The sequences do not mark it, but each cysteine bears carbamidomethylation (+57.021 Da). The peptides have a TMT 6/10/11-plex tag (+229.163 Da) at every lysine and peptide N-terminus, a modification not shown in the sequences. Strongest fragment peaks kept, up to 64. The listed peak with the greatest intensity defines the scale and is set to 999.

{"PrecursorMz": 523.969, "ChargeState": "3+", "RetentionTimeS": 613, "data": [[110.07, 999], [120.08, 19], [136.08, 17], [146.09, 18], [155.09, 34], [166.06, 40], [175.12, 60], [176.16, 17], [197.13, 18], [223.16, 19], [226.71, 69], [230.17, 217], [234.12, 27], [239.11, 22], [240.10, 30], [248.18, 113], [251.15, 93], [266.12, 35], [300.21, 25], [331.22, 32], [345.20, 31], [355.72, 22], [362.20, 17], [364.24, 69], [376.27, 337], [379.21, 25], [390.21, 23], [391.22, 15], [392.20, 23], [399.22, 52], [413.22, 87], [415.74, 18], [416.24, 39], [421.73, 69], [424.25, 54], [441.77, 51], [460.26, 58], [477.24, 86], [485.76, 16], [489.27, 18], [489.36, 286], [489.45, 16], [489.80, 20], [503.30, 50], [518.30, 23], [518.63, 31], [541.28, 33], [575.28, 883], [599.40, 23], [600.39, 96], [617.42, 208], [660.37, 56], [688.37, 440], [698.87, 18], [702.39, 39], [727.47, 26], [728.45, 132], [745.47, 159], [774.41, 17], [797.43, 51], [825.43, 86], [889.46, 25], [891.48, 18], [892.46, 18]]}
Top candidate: TEDLHQQLK
Probability: 99%
Modifications: only the fixed ones
Cleavages seen: 8 of 8
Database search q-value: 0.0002
Residues whose order the peaks leave open: none
Fragment matches:
110.07,imm(H)
223.16,internal LH-CO
230.17,tag ion
251.15,internal LH
266.12,internal HQ
331.22,b1
376.27,y1
379.21,internal LHQ
413.22,b5++
441.77,y5++
460.26,b2
477.24,b6++
489.36,y2
489.80,y6-NH3++
518.30,prec-NH3+++
518.63,prec-NH3+++ iso1
541.28,b7++
575.28,b3
599.40,y3-H2O
600.39,y3-NH3
617.42,y3
660.37,a4
688.37,b4
727.47,y4-H2O
728.45,y4-NH3
745.47,y4
797.43,a5
825.43,b5

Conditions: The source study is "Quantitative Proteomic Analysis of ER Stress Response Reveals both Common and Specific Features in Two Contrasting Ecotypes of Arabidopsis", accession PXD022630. The sample was prepared from Arabidopsis thaliana. Sample conditions: material: whole seedlings. Proteolytic enzyme: trypsin. The peptide ions were fragmented by HCD; the mass spectrometer was Q Exactive.